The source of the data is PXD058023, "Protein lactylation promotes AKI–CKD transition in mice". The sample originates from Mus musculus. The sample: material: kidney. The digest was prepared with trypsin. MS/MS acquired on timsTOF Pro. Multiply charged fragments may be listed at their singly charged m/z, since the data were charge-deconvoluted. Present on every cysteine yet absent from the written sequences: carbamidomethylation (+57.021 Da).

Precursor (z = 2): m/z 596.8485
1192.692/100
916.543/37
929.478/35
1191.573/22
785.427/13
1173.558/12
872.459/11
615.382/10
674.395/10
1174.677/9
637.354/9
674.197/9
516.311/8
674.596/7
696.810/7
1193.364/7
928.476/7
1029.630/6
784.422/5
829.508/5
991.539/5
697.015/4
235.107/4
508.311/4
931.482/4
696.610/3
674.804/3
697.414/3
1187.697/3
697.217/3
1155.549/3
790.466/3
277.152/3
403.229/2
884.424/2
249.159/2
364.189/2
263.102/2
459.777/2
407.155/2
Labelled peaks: 403.229 = y3, 516.311 = y4, 615.382 = y5, 829.508 = y6, 916.543 = y7, 1029.630 = y8, 277.152 = b2, 364.189 = b3, 790.466 = b6, 249.159 = a2, 1192.692 = p
Top candidate: YLSK(+86.04)VLDLR
Conf.: fairly high, 90%
PTMs: hydroxyisobutyrylation on K4; Mass error: -3.2 ppm; Observed mass: 1191.682 Da